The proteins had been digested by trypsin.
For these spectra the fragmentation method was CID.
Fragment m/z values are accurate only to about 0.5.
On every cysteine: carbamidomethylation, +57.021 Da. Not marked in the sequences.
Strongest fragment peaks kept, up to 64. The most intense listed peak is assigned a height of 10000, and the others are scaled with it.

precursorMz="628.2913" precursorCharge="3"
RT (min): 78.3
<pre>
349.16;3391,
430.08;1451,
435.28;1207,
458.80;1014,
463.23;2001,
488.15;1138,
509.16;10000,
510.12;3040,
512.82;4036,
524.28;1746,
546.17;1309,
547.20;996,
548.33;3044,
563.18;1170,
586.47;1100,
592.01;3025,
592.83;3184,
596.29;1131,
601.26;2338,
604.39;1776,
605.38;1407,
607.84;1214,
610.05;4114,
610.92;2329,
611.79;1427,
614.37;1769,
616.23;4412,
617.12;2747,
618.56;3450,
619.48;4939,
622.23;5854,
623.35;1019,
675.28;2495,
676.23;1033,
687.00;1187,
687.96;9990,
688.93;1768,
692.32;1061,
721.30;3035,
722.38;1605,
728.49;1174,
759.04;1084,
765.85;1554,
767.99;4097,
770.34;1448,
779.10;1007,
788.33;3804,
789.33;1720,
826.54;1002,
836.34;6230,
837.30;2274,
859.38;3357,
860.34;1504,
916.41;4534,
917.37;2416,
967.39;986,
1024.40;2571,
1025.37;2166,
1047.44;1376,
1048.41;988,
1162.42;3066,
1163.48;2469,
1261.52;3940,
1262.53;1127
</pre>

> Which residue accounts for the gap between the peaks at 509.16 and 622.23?
Difference 113.07, in line with leucine or isoleucine (L/I) (residue mass 113.08).

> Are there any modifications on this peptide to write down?
No reportable modification.

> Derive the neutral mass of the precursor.
It comes to 1881.852 Da, via (m/z − 1.00728) × 3.

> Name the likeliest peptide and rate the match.
MTAIEELAGMDVLCSDK (prob. 99%)

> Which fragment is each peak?
349.16 is y3; 430.08 is b8++; 458.80 is b9++; 509.16 is y4; 510.12 is y4 M+1; 512.82 is y9++; 524.28 is b10++; 546.17 is b5; 548.33 is y10++; 622.23 is y5; 623.35 is y5 M+1; 675.28 is b6; 676.23 is b6 M+1; 687.96 is b13++; 721.30 is y6; 722.38 is y6 M+1; 759.04 is b14-H2O++; 767.99 is b14++; 770.34 is b7-H2O; 788.33 is b7; 789.33 is b7 M+1; 836.34 is y7; 837.30 is y7 M+1; 859.38 is b8; 860.34 is b8 M+1; 916.41 is b9; 917.37 is b9 M+1; 967.39 is y8; 1024.40 is y9; 1047.44 is b10; 1048.41 is b10 M+1; 1162.42 is b11; 1163.48 is b11 M+1; 1261.52 is b12; 1262.53 is b12 M+1